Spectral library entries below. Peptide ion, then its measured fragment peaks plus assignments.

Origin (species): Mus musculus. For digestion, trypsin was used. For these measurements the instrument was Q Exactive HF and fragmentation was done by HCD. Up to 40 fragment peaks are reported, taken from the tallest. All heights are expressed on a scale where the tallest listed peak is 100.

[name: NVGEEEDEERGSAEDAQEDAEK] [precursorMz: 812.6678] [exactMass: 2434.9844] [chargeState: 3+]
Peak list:
[123.600, 4.24%], [127.087, 5.49%], [141.102, 6.94%], [147.113, 6.39%] y1,
[169.097, 14.02%], [186.124, 100.00%] a2, [187.071, 5.13%] int. GE, [214.118, 31.07%] b2,
[217.449, 34.63%], [217.477, 16.34%], [301.301, 5.50%], [301.343, 9.87%],
[347.193, 11.93%] y3, [372.224, 15.34%], [398.443, 3.88%], [441.217, 5.46%],
[462.221, 6.42%] y4, [551.309, 4.67%], [591.267, 3.70%] y5, [666.336, 4.27%],
[719.318, 5.28%] y6, [777.982, 6.41%], [790.362, 10.75%] y7, [801.311, 4.46%],
[832.355, 7.21%] y15++, [889.872, 7.54%] y16++, [905.394, 4.56%] y8, [954.391, 6.91%] y17++,
[1009.929, 5.36%], [1018.915, 16.09%] y18++, [1083.429, 10.26%] y19++, [1083.955, 5.67%],
[1094.419, 3.91%], [1102.944, 7.10%] y20-H2O++, [1111.949, 91.62%] y20++, [1166.484, 3.66%],
[1166.980, 7.21%], [1167.465, 6.08%], [1318.501, 5.83%], [2013.409, 3.83%]
Assignment confidence: 0.99

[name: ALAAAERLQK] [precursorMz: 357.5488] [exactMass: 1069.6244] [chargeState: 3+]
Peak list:
[110.072, 12.04%], [115.087, 41.77%] int. AA-CO, [129.103, 35.13%] y1-H2O, [130.086, 23.21%] y1-NH3,
[136.076, 7.81%], [143.082, 31.52%] int. AA, [147.113, 28.81%] y1, [157.134, 100.00%] a2,
[159.113, 31.91%], [185.128, 30.05%] b2, [187.108, 25.39%], [196.145, 8.10%],
[197.130, 13.27%], [209.104, 6.83%], [214.155, 7.26%], [218.215, 12.63%],
[218.242, 24.93%], [236.649, 7.48%], [244.166, 15.61%], [287.007, 15.33%],
[301.338, 10.35%], [312.667, 7.48%], [313.198, 8.55%], [329.232, 14.98%],
[360.225, 10.66%], [372.724, 17.20%] y6++, [408.241, 27.15%] y7++, [428.249, 12.40%],
[443.759, 34.33%] y8++, [472.289, 15.80%], [473.303, 10.96%], [499.262, 6.88%],
[527.328, 15.19%] y4-NH3, [616.345, 8.05%], [669.367, 8.92%], [673.399, 12.08%] y5,
[727.406, 9.11%] y6-NH3, [740.402, 10.36%], [744.436, 39.38%] y6, [815.470, 18.32%] y7
Assignment confidence: 0.99